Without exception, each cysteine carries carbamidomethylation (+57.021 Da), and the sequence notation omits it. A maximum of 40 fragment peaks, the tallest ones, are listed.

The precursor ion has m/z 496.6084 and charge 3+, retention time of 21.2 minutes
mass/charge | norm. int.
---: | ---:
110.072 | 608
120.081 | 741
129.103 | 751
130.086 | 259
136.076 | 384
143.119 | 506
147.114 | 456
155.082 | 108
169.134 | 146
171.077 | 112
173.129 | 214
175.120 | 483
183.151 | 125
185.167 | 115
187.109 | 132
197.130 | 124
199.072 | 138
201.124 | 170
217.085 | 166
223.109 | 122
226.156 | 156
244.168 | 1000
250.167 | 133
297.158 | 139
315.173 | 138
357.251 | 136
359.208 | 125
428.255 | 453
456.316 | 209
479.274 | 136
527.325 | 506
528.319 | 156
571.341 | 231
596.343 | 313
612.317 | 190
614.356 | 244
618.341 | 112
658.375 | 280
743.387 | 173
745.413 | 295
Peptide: none found
Observed mass: 1486.803 Da

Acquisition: Taxon: Homo sapiens. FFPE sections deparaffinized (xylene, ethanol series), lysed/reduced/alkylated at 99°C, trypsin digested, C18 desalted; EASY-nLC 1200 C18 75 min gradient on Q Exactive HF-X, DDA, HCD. Experimental condition: material: kidney biopsy, formalin-fixed paraffin-embedded; clinical group: focal segmental glomerulosclerosis (children). The proteins were cleaved with trypsin. Fragmentation technique: HCD.